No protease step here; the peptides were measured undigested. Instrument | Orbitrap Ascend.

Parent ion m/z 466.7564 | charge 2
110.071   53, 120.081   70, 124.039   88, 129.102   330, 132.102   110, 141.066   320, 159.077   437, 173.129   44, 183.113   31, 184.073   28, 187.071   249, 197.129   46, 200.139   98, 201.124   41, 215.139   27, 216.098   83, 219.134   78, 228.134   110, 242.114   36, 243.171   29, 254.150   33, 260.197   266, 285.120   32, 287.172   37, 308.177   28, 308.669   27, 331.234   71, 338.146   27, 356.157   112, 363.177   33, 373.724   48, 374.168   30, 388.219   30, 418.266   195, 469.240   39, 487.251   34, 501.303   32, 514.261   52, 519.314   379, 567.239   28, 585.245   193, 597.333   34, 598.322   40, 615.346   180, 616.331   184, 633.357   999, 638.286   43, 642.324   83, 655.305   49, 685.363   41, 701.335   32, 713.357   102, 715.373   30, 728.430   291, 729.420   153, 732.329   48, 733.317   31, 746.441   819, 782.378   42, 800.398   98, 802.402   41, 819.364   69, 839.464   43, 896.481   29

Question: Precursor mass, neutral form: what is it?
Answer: Evaluating 2 × (m/z − 1.00728) gives 931.498 Da.

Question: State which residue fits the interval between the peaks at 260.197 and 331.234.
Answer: The spacing comes out at 71.037. That corresponds to alanine (A), residue mass 71.037.

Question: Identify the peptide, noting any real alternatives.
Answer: GEINTSAKL
Probability correct: 99%

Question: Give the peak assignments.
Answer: {"y1": 132.102, "a2": 159.077, "b2": 187.071, "int AK": 200.139, "y4-17^2+": 201.124, "int NT": 216.098, "int IN": 228.134, "y2-17": 243.171, "y2": 260.197, "int SAK": 287.172, "y6-18^2+": 308.177, "y6-17^2+": 308.669, "y3": 331.234, "y7^2+": 373.724, "int NTSA": 374.168, "int TSAK": 388.219, "y4": 418.266, "y5-18": 501.303, "y5": 519.314, "y6-18": 615.346, "y6-17": 616.331, "y6": 633.357, "b7-18": 655.305, "y7-18": 728.430, "y7-17": 729.420, "y7": 746.441}

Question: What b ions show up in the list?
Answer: b2.

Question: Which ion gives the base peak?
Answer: m/z 633.357 is y6: the last 6 residues (NTSAKL), charge 1+.